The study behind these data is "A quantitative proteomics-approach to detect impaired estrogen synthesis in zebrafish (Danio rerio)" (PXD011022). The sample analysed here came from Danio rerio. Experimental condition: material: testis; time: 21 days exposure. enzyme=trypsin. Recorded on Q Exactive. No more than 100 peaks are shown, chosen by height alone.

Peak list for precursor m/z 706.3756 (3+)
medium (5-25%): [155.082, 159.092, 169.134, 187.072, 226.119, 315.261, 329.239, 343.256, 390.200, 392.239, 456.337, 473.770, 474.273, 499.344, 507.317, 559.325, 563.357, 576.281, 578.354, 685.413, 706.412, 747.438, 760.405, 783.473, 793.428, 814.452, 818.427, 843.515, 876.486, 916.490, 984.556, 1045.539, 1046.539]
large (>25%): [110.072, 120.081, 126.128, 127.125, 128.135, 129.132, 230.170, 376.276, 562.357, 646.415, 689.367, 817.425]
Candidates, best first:
1. (+229.16)-C(+57.02)WLAGVEPVEGQWK(+229.16)	99%
Chemical formula: C92[13C]8H151N21[15N]2O25S; Theoretical neutral mass: 2116.1181 Da; Matched intensity: 67%; Cleavages seen: 11 of 13; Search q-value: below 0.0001; Neutral mass: 2116.105 Da
Annotated peaks: y1 376.28; y2 562.36; y4 747.44; y5 876.49; b1 390.20; b2 576.28; b3 689.37; b4 760.41; b5 817.43; b6 916.49; b7 1045.54; W immonium 159.09; tag ion 230.17; reporter 126.13; reporter 127.13; reporter 128.14; reporter 129.13; y2 M+1 563.36; b5 M+1 818.43